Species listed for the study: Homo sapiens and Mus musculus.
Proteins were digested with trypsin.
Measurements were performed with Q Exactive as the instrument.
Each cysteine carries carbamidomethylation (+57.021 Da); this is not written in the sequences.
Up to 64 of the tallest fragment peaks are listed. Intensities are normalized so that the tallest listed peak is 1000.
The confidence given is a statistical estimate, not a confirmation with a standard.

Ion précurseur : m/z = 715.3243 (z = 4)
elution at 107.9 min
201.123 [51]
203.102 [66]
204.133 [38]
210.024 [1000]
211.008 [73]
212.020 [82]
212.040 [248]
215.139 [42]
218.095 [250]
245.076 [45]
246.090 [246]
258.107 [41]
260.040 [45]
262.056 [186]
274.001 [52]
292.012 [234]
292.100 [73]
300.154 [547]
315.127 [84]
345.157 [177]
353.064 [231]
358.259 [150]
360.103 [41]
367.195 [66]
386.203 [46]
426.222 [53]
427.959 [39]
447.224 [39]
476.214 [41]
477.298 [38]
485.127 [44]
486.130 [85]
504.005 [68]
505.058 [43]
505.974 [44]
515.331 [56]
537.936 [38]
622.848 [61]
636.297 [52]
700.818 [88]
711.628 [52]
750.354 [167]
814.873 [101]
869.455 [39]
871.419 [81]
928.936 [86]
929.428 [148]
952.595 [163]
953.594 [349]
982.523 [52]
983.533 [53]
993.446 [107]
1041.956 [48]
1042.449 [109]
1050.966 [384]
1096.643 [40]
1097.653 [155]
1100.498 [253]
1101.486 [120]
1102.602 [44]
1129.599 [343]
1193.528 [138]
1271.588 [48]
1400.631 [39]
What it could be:
- NMVGAGEVDEDLEVETKEECEKYGK (0.99)
Modified residues: only the fixed ones
Chemical formula: C118H188N30O48S2
Theoretical neutral mass: 2857.2634 Da
Backbone bonds with an ion: 15 of 24
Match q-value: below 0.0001
Order taken from the database: N1-M2, G4-A5, G6-E7, T16-K17, E18-K22, G24-K25
Interpreted peaks:
1050.97 y(17)²⁺
1100.50 y(18)²⁺
218.10 a(2)
246.09 b(2)
345.16 b(3)
750.35 y(12)²⁺
1193.53 y(20)²⁺
1042.45 y(8)
993.45 y(16)²⁺
814.87 y(13)²⁺
700.82 y(11)²⁺
928.94 y(15)²⁺
315.13 internal GAGE
871.42 y(14)²⁺
367.20 y(3)
636.30 y(10)²⁺
1041.96 y(17)-H2O²⁺
1271.59 y(10)
360.10 internal DED
258.11 internal AGE
1400.63 y(11)
204.13 y(2)